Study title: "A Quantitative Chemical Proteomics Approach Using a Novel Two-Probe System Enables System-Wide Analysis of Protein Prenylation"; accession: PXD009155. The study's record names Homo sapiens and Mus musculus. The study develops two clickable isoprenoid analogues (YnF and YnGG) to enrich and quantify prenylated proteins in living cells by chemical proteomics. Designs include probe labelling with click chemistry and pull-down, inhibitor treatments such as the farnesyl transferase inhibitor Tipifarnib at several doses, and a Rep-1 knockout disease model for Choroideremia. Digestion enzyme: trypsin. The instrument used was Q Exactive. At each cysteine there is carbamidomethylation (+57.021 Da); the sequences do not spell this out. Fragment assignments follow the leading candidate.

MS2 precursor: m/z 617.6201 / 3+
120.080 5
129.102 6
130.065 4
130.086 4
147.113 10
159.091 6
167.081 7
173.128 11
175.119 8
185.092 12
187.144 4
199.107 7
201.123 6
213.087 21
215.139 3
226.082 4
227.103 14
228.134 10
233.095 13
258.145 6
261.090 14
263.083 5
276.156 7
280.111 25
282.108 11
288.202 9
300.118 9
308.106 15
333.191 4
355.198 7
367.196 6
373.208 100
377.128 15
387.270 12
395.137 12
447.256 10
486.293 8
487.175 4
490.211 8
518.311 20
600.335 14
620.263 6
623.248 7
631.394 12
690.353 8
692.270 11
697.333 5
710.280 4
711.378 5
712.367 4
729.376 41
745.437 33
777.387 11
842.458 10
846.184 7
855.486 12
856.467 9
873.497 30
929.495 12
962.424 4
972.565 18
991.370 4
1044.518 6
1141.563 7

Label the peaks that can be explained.
  147.113 y1
  276.156 y2
  373.208 y3
  486.293 y4
  600.335 y5
  729.376 y6
  842.458 y7
  929.495 y8
  1044.518 y9
  1141.563 y10
  308.106 b2
  395.137 b3
  623.248 b5
  710.280 b6
  129.102 y1-H2O
  130.086 y1-NH3
  258.145 y2-H2O
  355.198 y3-H2O
  377.128 b3-H2O
  490.211 b4-H2O
  692.270 b6-H2O
  280.111 a2
  167.081 int SP-H2O
  173.128 int SI-CO
  185.092 int SP
  199.107 int PE-CO
  201.123 int SI
  213.087 int PD
  227.103 int PE
  228.134 int NI
  282.108 int DSP-H2O
  300.118 int DSP
  120.080 imm. F

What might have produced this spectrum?
CFSIDSPDSLENIPEK (firm)

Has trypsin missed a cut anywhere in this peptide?
No, none.

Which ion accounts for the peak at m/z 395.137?
mz=395.137; ion=b3; description=the first 3 residues (CFS), charge 1+